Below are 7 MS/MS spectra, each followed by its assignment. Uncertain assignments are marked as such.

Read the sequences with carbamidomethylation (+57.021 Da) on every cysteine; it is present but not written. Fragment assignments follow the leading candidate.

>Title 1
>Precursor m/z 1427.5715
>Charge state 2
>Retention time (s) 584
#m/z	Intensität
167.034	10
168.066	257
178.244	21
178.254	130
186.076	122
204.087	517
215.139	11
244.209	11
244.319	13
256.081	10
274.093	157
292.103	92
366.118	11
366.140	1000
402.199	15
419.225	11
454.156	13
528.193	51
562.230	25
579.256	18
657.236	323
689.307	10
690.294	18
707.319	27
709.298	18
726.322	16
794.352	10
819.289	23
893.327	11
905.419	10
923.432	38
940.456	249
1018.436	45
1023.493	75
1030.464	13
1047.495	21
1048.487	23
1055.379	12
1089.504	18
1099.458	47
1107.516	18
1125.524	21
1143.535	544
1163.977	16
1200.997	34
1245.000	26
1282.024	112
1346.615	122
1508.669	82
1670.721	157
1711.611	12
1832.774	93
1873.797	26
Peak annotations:
y4	419.225
y5	579.256
y6	726.322
b2	215.139
b6	707.319
b7	794.352
y4-NH3	402.199
y5-NH3	562.230
y6-NH3	709.298
b6-H2O	689.307
b6-NH3	690.294
oxonium HexNAc-2H2O	168.066
oxonium HexNAc-H2O	186.076
oxonium HexNAc	204.087
oxonium NeuAc-H2O	274.093
oxonium NeuAc	292.103
oxonium HexHexNAc	366.140
oxonium Hex2HexNAc	528.193
oxonium HexHexNAcNeuAc	657.236
Y0	940.456
Y1	1143.535
Y2	1346.615
Y3	1508.669
Y4	1670.721
Y5	1832.774
Potential peptides:
1. TLFCN(HexNAc4Hex5NeuAc1)ASK (probable)
Modified residues: an N-glycan of composition HexNAc4Hex5NeuAc1 on N5
Precursor mass error: +1.1 ppm
Backbone bonds with an ion: 5 of 7
Source protein: C4b-binding protein beta chain (C4BPB, P20851)

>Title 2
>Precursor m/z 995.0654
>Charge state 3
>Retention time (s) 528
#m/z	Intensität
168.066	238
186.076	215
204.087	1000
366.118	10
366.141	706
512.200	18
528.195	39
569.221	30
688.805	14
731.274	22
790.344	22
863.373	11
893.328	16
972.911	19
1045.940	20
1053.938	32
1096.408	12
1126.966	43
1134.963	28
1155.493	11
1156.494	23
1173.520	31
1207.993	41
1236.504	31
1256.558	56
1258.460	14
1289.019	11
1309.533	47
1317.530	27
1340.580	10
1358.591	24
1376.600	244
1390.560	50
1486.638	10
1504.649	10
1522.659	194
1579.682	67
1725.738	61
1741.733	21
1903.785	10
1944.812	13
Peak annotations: nothing assigned
Potential peptides: unidentified

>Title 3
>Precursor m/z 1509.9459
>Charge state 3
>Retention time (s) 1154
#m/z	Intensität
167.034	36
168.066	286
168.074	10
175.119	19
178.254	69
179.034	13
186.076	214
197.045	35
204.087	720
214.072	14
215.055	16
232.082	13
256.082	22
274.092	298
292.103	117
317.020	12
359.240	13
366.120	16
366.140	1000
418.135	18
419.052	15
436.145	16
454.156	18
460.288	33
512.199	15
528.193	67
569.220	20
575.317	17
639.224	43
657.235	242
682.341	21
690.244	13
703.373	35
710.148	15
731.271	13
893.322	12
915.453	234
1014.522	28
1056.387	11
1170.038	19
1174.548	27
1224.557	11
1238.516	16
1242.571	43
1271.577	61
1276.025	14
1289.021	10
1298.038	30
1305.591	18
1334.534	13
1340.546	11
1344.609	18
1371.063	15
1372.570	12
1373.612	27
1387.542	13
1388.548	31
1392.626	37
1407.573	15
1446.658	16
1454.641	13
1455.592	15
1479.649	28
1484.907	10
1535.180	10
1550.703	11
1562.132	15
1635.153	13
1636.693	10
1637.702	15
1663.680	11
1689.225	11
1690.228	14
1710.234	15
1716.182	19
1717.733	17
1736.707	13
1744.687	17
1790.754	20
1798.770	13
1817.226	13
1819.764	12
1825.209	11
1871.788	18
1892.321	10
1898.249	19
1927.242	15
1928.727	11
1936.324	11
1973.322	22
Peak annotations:
y1	175.119
y3	359.240
y4	460.288
y5	575.317
y6	703.373
y8	915.453
y9	1014.522
y10	1174.548
y11	1305.591
y12	1392.626
y13	1479.649
y14	1550.703
oxonium HexNAc-2H2O	168.066
oxonium HexNAc-H2O	186.076
oxonium HexNAc	204.087
oxonium NeuAc-H2O	274.092
oxonium NeuAc	292.103
oxonium HexHexNAc	366.140
oxonium HexHexNAcFuc	512.199
oxonium Hex2HexNAc	528.193
oxonium HexHexNAcNeuAc	657.235
Y0++	1170.038
Y1++	1271.577
Y1+Fuc++	1344.609
Y4++	1535.180
Potential peptides:
1. GLTFQQN(HexNAc4Hex4Fuc1NeuAc2)ASSMCVPDQDTAIR (probable)
Modified residues: an N-glycan of composition HexNAc4Hex4Fuc1NeuAc2 on N7
Precursor mass error: -6.6 ppm
Backbone bonds with an ion: 12 of 20

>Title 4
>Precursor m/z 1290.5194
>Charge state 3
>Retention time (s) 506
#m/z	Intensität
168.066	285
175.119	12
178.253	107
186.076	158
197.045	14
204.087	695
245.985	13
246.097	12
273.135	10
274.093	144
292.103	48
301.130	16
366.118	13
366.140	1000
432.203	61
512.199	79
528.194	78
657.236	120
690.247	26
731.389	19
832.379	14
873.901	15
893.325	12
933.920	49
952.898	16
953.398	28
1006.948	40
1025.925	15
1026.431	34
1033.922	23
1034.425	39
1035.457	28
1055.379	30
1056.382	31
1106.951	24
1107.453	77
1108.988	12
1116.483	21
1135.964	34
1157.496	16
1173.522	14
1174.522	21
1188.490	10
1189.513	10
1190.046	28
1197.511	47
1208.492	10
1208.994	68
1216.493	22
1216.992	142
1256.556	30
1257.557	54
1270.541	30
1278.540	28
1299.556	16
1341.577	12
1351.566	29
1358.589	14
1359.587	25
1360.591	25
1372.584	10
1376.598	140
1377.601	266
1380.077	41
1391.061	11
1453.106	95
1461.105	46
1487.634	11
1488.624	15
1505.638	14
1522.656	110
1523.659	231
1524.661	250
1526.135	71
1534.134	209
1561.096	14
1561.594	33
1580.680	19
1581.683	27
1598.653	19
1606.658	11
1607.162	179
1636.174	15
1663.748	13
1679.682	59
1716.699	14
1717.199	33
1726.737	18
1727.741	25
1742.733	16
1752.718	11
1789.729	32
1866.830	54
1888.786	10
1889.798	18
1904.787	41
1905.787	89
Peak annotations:
y1	175.119
y3	432.203
y6	731.389
b2	301.130
a2	273.135
oxonium HexNAc-2H2O	168.066
oxonium HexNAc-H2O	186.076
oxonium HexNAc	204.087
oxonium NeuAc-H2O	274.093
oxonium NeuAc	292.103
oxonium HexHexNAc	366.140
oxonium HexHexNAcFuc	512.199
oxonium Hex2HexNAc	528.194
oxonium HexHexNAcNeuAc	657.236
Y0++	832.379
Y1++	933.920
Y1+Fuc++	1006.948
Y2++	1035.457
Y3++	1116.483
Y4++	1197.511
Y5++	1278.540
Y0	1663.748
Y1	1866.830
Potential peptides:
1. HYTNSSQDVTVPCR plus an N-glycan near 2206 Da; its composition is open (probable)

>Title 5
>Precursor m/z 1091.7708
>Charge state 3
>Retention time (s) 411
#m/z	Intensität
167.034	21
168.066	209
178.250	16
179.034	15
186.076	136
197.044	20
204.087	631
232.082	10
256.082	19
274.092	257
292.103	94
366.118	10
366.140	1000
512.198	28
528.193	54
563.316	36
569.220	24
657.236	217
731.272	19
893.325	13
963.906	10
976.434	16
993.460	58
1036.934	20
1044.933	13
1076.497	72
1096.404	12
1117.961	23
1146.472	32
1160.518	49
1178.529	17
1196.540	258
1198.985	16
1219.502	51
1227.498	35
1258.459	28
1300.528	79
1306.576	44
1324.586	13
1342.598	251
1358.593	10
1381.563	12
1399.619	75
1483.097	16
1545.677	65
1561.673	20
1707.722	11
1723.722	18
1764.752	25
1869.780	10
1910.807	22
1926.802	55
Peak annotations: nothing assigned
Potential peptides: unknown

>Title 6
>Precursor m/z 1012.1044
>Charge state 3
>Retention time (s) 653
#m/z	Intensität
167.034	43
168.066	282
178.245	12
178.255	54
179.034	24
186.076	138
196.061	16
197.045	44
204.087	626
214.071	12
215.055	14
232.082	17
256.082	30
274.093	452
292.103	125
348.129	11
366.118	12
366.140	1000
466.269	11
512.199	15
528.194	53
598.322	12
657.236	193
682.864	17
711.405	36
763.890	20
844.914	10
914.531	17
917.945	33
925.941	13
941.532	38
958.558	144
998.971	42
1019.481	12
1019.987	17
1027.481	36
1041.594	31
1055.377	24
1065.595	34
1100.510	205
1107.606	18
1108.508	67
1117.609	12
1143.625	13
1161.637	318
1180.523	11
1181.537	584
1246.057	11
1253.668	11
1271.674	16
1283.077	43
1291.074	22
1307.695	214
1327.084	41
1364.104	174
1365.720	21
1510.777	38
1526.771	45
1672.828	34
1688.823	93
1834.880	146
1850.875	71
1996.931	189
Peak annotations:
b6	598.322
b7	711.405
b5-H2O	466.269
oxonium HexNAc-2H2O	168.066
oxonium HexNAc-H2O	186.076
oxonium HexNAc	204.087
oxonium NeuAc-H2O	274.093
oxonium NeuAc	292.103
oxonium HexHexNAc	366.140
oxonium Hex2HexNAc	528.194
oxonium HexHexNAcNeuAc	657.236
Y2++	682.864
Y3++	763.890
Y4++	844.914
Y5++	925.941
Y0	958.558
Y1	1161.637
Y3	1526.771
Y4	1688.823
Y5	1850.875
Potential peptides:
1. TPLTANITK with an N-glycan of about 2076 Da, composition not settled (probable)

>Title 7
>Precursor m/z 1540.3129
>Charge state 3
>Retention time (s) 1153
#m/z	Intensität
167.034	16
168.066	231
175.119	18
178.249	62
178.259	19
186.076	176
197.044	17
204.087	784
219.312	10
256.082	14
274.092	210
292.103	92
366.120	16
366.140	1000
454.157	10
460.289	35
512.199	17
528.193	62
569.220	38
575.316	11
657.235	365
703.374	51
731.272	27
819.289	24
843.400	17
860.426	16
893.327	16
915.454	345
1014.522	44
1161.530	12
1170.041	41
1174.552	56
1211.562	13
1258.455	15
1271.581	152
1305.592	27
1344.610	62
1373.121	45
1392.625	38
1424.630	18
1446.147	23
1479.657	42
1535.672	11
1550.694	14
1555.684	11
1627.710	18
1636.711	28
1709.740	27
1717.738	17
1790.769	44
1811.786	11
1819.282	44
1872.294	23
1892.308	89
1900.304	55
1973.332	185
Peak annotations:
y1	175.119
y4	460.289
y5	575.316
y6	703.374
y8	915.454
y9	1014.522
y10	1174.552
y11	1305.592
y12	1392.625
y13	1479.657
y14	1550.694
b8	860.426
b13	1424.630
b15	1636.711
b8-NH3	843.400
oxonium HexNAc-2H2O	168.066
oxonium HexNAc-H2O	186.076
oxonium HexNAc	204.087
oxonium HexHexNAc	366.140
oxonium HexHexNAcFuc	512.199
oxonium Hex2HexNAc	528.193
Y0++	1170.041
Y1++	1271.581
Y1+Fuc++	1344.610
Y2++	1373.121
Y2+Fuc++	1446.147
Potential peptides:
1. GLTFQQNASSMCVPDQDTAIR, glycosylated (about 2280 Da of glycan, composition uncertain) (probable)

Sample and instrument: Sample species: Homo sapiens. Protease for the digest: trypsin. Peptides were fragmented with HCD and the spectra were recorded on Orbitrap Fusion Lumos.